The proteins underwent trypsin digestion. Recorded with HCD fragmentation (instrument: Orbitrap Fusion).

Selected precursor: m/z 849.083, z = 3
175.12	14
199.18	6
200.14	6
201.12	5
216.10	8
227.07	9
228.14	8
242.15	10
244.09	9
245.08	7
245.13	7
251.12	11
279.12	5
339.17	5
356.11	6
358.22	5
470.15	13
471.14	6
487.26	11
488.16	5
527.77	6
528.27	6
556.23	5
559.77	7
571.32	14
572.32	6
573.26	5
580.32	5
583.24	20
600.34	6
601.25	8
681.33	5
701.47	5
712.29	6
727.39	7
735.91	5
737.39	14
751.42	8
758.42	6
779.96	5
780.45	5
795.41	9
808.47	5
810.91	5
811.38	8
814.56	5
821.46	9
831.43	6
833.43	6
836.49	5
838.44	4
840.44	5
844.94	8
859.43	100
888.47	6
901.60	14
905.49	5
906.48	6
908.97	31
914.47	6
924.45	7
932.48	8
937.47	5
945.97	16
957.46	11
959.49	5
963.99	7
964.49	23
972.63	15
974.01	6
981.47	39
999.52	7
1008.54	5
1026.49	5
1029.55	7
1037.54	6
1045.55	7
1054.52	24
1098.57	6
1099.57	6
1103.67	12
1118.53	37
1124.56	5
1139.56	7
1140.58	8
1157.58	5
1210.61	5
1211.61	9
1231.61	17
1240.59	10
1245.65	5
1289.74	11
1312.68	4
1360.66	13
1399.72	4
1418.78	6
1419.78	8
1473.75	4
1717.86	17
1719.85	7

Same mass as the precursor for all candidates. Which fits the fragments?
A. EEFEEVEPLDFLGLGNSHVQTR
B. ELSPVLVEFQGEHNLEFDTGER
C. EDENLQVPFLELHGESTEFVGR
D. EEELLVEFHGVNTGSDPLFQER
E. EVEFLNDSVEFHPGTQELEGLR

EDENLQVPFLELHGESTEFVGR, listed as C. Matched ions (b and y): 2 for A, 1 for B, 17 for C, 1 for D and 2 for E.

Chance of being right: 99%
Peak annotations: 175.12 -> y1 | 795.41 -> y7 | 924.45 -> y8 | 981.47 -> y9 | 1118.53 -> y10 | 559.77 -> y10++ | 1231.61 -> y11 | 1360.66 -> y12 | 1473.75 -> y13 | 810.91 -> y14++ | 1717.86 -> y15 | 859.43 -> y15++ | 908.97 -> y16++ | 1029.55 -> y18++ | 245.08 -> b2 | 488.16 -> b4 | 601.25 -> b5 | 963.99 -> y17-H2O++ | 964.49 -> y17-NH3++ | 227.07 -> b2-H2O | 356.11 -> b3-H2O | 470.15 -> b4-H2O | 471.14 -> b4-NH3 | 583.24 -> b5-H2O | 712.29 -> b6-NH3 | 200.14 -> internal-NL-CO | 216.10 -> internal-EN-CO | 228.14 -> internal-NL | 242.15 -> internal-LQ | 244.09 -> internal-EN | 245.13 -> internal-PF | 358.22 -> internal-PFL | 487.26 -> internal-PFLE | 600.34 -> internal-PFLEL